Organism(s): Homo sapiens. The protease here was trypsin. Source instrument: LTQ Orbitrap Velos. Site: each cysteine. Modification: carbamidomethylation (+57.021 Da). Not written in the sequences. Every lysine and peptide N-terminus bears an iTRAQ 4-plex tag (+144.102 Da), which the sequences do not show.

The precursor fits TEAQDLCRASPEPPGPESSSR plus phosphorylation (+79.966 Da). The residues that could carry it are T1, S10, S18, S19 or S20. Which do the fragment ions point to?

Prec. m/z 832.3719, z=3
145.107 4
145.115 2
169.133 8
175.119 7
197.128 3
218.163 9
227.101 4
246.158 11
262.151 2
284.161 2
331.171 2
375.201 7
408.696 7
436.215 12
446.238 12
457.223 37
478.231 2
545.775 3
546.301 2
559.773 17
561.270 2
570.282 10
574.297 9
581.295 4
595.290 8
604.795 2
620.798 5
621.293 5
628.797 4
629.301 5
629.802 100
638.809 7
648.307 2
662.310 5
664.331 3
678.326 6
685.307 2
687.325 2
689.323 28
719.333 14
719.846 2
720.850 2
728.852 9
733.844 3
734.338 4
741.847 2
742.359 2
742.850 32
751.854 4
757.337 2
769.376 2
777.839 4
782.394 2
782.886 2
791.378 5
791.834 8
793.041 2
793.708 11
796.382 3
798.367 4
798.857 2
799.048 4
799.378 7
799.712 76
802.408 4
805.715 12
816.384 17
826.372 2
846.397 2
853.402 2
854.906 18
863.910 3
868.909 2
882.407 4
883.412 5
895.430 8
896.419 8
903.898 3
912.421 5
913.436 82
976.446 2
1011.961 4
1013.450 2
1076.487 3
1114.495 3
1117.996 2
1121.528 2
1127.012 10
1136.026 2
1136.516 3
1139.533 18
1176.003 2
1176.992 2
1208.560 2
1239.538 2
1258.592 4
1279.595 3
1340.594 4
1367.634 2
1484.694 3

On the basis of y9++ at 457.223, y9 at 913.436 and y11 at 1139.533, the site that fits is S10, not S18. b3 at 446.238, b8++ at 559.773 and b5 at 689.323 will fit S10 but will not fit T1. When tested against y9++ at 457.223, y9 at 913.436 and y11 at 1139.533, the placement at S10 holds and the placement at S19 does not. Site assignment: S10 (TEAQDLCRAS(ph)PEPPGPESSSR).

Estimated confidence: very strong
Peak annotations:
- 175.119: y1
- 218.163: a1
- 227.101: int PE
- 246.158: b1
- 262.151: y2
- 331.171: y3-H2O
- 375.201: b2
- 408.696: y8++
- 436.215: y4
- 446.238: b3
- 457.223: y9++
- 478.231: int PEPPG
- 546.301: a4
- 559.773: b8++
- 561.270: y11-H2O++
- 574.297: b4
- 595.290: b9++
- 629.802: b10-H3PO4++
- 662.310: y6
- 678.326: b11-H3PO4++
- 689.323: b5
- 719.333: y7
- 742.850: b12-H3PO4++
- 791.378: b13-H3PO4++
- 791.834: b12++
- 798.367: y8-H2O
- 799.712: p-H3PO4+++
- 802.408: b6
- 816.384: y8
- 826.372: p-H2O+++
- 854.906: y16-H3PO4++
- 895.430: y9-H2O
- 896.419: y9-NH3
- 903.898: y16++
- 912.421: y17-H3PO4++
- 913.436: y9
- 976.446: y18-H3PO4++
- 1011.961: y19-H3PO4++
- 1076.487: y20-H3PO4++
- 1121.528: y11-H2O
- 1139.533: y11
- 1208.560: y12-H3PO4
- 1258.592: b10-H3PO4
- 1279.595: y13-H3PO4
- 1484.694: b12-H3PO4